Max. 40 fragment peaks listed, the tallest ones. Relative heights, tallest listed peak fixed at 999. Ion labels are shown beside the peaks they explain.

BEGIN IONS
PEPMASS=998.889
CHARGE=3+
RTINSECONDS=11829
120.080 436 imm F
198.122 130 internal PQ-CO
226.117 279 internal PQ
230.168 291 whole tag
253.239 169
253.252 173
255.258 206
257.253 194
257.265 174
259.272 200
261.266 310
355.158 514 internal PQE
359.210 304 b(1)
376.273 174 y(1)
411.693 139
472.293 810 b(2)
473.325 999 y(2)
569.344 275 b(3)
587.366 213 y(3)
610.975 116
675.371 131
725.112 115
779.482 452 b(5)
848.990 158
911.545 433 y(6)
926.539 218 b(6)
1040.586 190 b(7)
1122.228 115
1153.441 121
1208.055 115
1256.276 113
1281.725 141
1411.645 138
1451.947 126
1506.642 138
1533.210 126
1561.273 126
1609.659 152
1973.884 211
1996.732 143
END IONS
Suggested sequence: [+229.1629]-ELPPLFNFTPQELSIQPNLNPK[+229.1629]
Estimated confidence: 0.90
Source protein: Glycogen synthase kinase 3 beta (MGAL_10B067063, A0A8B6CP94)
Residues: 353-374
Observed mass: 2993.645 Da

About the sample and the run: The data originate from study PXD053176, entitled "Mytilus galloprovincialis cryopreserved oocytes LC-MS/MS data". The analysed material came from Mytilus galloprovincialis. Recorded for this sample: material: oocytes; multiplexed conditions: seawater control, DMSO 1.5 M, ethylene glycol 1.5 M, each cryoprotectant with flash freezing or monitored slow freezing; fraction: 7. Enzyme: trypsin. The data come from LTQ Orbitrap Elite.